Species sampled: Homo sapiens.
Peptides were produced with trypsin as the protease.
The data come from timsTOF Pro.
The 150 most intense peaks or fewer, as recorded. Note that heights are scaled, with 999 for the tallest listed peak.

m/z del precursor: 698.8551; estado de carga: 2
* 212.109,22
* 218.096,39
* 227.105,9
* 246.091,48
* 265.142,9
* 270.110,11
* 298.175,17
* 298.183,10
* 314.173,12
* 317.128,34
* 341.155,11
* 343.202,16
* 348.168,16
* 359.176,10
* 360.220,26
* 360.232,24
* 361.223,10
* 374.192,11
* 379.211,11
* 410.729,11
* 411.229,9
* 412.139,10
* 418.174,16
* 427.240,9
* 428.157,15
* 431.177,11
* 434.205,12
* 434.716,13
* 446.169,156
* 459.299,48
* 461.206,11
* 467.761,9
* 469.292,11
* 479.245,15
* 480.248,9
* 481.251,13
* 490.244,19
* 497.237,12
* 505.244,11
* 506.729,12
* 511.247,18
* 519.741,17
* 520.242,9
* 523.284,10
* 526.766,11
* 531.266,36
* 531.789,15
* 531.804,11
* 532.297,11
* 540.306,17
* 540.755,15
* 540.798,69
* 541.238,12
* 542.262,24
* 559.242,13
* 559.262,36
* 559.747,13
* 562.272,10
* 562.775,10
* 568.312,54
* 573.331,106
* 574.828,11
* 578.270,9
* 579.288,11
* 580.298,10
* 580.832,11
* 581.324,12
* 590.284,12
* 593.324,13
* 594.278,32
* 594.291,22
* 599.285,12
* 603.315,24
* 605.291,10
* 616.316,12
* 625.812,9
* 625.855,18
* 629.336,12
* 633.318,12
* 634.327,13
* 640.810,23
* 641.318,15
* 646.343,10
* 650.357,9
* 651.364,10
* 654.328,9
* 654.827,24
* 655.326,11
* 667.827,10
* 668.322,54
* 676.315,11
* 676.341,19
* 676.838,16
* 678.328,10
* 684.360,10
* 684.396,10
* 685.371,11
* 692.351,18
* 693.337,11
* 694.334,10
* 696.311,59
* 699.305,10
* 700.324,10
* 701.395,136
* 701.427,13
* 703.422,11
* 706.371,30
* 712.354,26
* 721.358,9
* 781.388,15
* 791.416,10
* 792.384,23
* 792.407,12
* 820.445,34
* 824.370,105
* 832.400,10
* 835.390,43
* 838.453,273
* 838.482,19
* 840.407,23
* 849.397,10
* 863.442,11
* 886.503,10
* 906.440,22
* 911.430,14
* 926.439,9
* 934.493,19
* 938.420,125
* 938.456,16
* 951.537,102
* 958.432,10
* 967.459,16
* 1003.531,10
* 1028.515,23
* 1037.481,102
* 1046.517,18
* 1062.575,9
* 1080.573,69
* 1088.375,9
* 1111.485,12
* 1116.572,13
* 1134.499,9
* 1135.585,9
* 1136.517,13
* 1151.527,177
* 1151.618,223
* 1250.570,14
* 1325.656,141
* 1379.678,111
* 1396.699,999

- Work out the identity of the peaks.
  360.220 → y3 +NVK
459.299 → y4 +V
573.331 → y5 +N
701.395 → y6 +Q
838.453 → y7 +H
951.537 → y8 +L
1080.573 → y9 +E
540.798 → y9^2
1151.618 → y10 +A
1325.656 → y11 +C(pam)
246.091 → b2 +AC(pam)
317.128 → b3 +A
446.169 → b4 +E
559.262 → b5 +L
696.311 → b6 +H
824.370 → b7 +Q
938.420 → b8 +N
1037.481 → b9 +V
1151.527 → b10 +N
1250.570 → b11 +V
625.812 → b11^2
343.202 → y3-NH3
684.360 → y6-NH3
934.493 → y8-NH3
467.761 → y8-NH3^2
1062.575 → y9-H2O
531.789 → y9-H2O^2
654.328 → y11-H2O^2
654.827 → y11-NH3^2
428.157 → b4-H2O
541.238 → b5-H2O
461.206 → b8-NH3^2
1134.499 → b10-NH3
218.096 → a2
418.174 → a4
668.322 → a6
1396.699 → precursor
314.173 → internal AEL
379.211 → internal LHQ
361.223 → y3 M+1
655.326 → y11-NH3^2 M+1

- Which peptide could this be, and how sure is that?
    AC(pam)AELHQNVNVK 99%

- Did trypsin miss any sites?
  No site was missed.

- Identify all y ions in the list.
  y3, y4, y5, y6, y7, y8, y9, y10 and y11.

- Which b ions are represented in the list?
  b2, b3, b4, b5, b6, b7, b8, b9, b10 and b11.

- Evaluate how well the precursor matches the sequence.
  Theoretical m/z = 698.8537, thus error = +2.0 ppm.